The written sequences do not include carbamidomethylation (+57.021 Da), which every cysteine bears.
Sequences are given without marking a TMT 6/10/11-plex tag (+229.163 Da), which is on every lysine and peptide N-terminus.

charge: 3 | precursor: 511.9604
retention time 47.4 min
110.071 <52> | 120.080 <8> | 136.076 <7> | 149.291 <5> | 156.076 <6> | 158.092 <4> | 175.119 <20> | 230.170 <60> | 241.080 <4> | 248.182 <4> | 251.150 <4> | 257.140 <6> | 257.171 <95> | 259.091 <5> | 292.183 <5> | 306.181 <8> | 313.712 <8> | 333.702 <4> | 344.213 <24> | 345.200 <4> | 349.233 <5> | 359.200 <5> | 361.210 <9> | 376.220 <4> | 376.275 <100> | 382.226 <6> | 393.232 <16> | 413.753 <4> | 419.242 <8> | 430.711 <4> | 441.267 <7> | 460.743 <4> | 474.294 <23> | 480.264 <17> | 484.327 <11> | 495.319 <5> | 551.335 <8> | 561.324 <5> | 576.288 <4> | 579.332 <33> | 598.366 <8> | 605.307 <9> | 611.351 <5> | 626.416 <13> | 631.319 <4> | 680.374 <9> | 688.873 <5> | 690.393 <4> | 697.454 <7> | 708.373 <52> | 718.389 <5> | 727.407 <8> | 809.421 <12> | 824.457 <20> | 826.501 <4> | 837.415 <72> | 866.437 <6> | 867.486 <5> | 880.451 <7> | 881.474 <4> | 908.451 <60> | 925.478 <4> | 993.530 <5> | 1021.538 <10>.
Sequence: YSVEEAIHK
Chance of being right: 99%
PTMs: only the fixed ones
Molecular formula: C64[13C]8H114N14[15N]2O20
Theoretical neutral mass: 1532.8604 Da
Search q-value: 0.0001
Measured neutral mass: 1532.859 Da
What each peak is:
110.07	H immonium
136.08	Y immonium
230.17	cleaved tag
241.08	internal EE-H2O
251.15	internal IH
257.17	y2(2+)
259.09	internal EE
313.71	y3(2+)
349.23	y4(2+)
376.28	y1
393.23	b1
413.75	y5(2+)
480.26	b2
495.32	y2-H2O
551.34	a3
561.32	b3-H2O
579.33	b3
626.42	y3
697.45	y4
708.37	b4
809.42	a5
826.50	y5
837.42	b5
908.45	b6
1021.54	b7

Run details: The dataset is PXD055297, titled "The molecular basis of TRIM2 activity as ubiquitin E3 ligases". Organisms in this study: Homo sapiens and Mus musculus. Sample details: method: TMT isobaric labelling, high pH reversed-phase fractionation, nanoLC-MS/MS DDA; fraction: fraction 11. The peptides result from digestion with trypsin. MS/MS fragmentation: HCD.